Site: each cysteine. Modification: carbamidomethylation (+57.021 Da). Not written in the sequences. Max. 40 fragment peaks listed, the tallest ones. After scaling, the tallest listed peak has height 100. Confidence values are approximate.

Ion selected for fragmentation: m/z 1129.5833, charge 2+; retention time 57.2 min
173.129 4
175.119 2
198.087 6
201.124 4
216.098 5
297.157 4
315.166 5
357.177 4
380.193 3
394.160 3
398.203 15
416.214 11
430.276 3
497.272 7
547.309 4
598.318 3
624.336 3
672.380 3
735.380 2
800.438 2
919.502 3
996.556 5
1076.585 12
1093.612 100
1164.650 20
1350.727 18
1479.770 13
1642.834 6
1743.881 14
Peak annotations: 173.129 is a2+; 175.119 is y1+; 198.087 is internal-NT-H2O; 201.124 is b2+; 216.098 is internal-NT; 297.157 is b3-H2O+; 315.166 is b3+; 394.160 is internal-TYE; 398.203 is b4-H2O+; 416.214 is b4+; 430.276 is y4+; 497.272 is b5-H2O+; 547.309 is y10++; 598.318 is b6-H2O+; 672.380 is y6+; 800.438 is y7+; 996.556 is y9+; 1076.585 is y10-NH3+; 1093.612 is y10+; 1164.650 is y11+; 1350.727 is y12+; 1479.770 is y13+; 1642.834 is y14+; 1743.881 is y15+
Best hit: SINTVTYEWAPPVQNQALAR [99%]
PTMs: none | Precursor error: +1.3 ppm | Matched intensity: 95% | Bonds covered: 14 of 19 | Source protein: Testin (TES, Q9UGI8) | Residues: 105-124 | Protein's organism: Homo sapiens | Neutral mass: 2257.152 Da | Residues the ladder does not order: S1-I2, P12-V13, N15-Q16, A17-A19

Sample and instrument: Biological source: Homo sapiens. The sample: clinical group: histologically normal; time: adult; material: CD4+ T cells; extract: basic reversed-phase peptide fractionation; method: basic reversed-phase fractionation, LTQ Orbitrap Elite; fraction: 21. Which fragmentation method? HCD.